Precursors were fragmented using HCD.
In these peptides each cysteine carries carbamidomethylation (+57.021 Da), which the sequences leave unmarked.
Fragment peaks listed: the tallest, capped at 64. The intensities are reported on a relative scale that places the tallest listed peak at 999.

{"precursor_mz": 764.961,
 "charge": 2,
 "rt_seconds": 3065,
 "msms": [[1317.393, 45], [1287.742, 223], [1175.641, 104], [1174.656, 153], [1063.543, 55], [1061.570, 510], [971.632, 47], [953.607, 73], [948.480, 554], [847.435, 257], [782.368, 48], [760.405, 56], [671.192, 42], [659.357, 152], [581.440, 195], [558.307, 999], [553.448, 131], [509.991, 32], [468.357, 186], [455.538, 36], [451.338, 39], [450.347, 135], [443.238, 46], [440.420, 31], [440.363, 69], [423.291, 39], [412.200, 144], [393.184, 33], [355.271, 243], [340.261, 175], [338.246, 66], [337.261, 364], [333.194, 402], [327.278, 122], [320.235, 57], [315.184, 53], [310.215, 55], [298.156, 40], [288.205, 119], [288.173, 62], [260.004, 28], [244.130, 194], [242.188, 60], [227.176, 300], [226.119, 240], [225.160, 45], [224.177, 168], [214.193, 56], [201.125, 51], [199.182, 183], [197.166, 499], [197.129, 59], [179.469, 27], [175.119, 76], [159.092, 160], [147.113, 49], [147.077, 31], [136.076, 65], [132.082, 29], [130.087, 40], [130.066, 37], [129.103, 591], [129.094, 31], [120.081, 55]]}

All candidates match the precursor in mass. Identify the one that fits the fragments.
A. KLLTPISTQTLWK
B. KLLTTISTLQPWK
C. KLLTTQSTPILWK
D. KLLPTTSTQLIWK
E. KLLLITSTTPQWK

Answer: E

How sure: 0.99
Fragment assignments: y1-H2O = 129.10, y1-NH3 = 130.09, y1 = 147.11, Imm-W = 159.09, LL-CO internal = 199.18, a2 = 214.19, b2-H2O = 224.18, b2-NH3 = 225.16, PQ internal = 226.12, LL internal = 227.18, b2 = 242.19, y2-H2O = 315.18, a3 = 327.28, y2 = 333.19, b3-H2O = 337.26, b3-NH3 = 338.25, LLL internal = 340.26, b3 = 355.27, PQW internal = 412.20, a4 = 440.36, b4-H2O = 450.35, b4-NH3 = 451.34, b4 = 468.36, a5 = 553.45, y4 = 558.31, b5 = 581.44, y5 = 659.36, y6 = 760.41, y7 = 847.44, y8 = 948.48, b9-H2O = 953.61, b9 = 971.63, y9 = 1061.57, y10 = 1174.66, y11 = 1287.74